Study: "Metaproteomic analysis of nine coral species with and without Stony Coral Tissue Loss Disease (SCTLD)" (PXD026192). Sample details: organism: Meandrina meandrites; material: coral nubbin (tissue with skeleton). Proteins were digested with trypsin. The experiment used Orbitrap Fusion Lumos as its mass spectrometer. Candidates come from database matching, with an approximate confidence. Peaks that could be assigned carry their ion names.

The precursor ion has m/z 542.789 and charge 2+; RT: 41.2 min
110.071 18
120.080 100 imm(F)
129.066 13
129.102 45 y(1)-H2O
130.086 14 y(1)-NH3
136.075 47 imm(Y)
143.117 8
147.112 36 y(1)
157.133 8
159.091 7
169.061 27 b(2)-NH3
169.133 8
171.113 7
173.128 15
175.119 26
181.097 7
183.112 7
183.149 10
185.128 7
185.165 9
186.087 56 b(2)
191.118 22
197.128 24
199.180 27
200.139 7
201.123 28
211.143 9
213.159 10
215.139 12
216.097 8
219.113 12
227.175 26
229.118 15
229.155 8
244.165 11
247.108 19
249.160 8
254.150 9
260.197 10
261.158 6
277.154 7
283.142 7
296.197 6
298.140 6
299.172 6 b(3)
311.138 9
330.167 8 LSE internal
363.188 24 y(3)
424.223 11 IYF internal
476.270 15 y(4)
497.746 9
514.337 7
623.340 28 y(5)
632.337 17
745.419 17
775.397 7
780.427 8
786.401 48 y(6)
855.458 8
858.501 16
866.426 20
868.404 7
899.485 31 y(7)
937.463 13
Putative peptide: GQIYFLSEK, confident
Modifications: none; Theoretical neutral mass: 1083.5601 Da; Cleavages seen: 6 of 8; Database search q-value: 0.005